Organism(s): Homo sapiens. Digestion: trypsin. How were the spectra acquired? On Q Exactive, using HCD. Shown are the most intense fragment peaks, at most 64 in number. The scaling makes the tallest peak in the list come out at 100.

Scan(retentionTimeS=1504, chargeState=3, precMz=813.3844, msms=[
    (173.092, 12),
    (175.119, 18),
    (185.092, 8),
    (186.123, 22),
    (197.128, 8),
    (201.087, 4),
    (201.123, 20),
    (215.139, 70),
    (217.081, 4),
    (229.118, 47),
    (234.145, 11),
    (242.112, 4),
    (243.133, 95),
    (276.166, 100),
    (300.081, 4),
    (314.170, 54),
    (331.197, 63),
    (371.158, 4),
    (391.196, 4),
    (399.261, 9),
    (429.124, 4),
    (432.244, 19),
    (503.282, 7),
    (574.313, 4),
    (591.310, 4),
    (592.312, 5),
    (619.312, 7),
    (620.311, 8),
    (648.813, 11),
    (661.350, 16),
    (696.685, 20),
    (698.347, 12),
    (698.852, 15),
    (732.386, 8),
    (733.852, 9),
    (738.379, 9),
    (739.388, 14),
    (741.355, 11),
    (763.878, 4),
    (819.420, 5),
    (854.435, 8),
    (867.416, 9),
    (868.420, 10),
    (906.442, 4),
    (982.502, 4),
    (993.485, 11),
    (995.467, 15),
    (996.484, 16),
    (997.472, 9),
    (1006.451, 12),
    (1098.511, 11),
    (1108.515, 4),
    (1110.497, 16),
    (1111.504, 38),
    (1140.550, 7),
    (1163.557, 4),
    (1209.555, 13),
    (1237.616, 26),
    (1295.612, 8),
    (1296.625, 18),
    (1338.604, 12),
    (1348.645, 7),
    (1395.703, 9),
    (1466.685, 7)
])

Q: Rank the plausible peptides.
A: LEAIEDDSVKETDSSSASAATPSK
Estimated confidence: 99%

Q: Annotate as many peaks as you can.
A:
ion	m/z
AT internal	173.09
PS internal	185.09
EA internal	201.09
a2	215.14
TD internal	217.08
y2	234.15
b2	243.13
b3	314.17
y3	331.20
y4	432.24
y5	503.28
y6	574.31
y7	661.35
y8	732.39
y15^2	733.85
y9	819.42
y10	906.44
y11	993.49
y20^2	1006.45
y22^2	1098.51
y12	1108.52
y13	1209.56
y14	1338.60
y15	1466.69
Looks chimeric with: VEVGKDQEFTVDTR, charge 2, m/z 811.90; its peaks: y1 175.12, b2 229.12, y2 276.17, y5 591.31, y6 738.38, y7 867.42, y9 1110.50, y11 1295.61